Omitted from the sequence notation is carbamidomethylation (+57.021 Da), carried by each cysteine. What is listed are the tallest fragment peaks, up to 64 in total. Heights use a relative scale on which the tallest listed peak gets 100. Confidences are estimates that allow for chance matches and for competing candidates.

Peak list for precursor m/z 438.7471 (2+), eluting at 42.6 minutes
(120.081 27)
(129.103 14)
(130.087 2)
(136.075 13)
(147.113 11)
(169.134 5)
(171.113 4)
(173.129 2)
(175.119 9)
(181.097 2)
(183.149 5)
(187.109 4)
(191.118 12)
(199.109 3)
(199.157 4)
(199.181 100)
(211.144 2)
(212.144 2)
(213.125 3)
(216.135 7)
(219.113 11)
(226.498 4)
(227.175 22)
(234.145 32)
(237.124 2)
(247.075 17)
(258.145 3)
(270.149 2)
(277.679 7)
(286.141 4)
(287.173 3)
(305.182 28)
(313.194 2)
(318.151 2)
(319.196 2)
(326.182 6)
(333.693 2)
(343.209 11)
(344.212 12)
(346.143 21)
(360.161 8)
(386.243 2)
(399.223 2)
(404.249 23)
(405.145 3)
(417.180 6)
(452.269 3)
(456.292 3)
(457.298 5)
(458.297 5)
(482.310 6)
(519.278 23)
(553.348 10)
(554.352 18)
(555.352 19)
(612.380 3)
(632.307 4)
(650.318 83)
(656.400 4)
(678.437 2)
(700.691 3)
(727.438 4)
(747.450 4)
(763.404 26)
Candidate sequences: {"LLMDVASK": "50%", "LIMDVASK": "50%"}
The I/L forms fit the peaks equally well.
Measured neutral mass: 875.480 Da
Annotated peaks for the leading candidate:
y1	147.11
y2	234.15
y3	305.18
y4	404.25
y5	519.28
y6	650.32
y7	763.40
b2	227.18
y1-H2O	129.10
y1-NH3	130.09
y2-H2O	216.14
y3-H2O	287.17
y4-H2O	386.24
y6-H2O	632.31
a2	199.18
int. VA	171.11
int. MD	247.08
int. VAS	258.15
int. DVA	286.14
int. MDV	346.14
int. LMD	360.16
int. MDVA	417.18

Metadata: Source organism: Sporothrix sp. The protein sample was treated with trypsin for digestion. Instrument used: Orbitrap Exploris 480. Fragmentation used: HCD.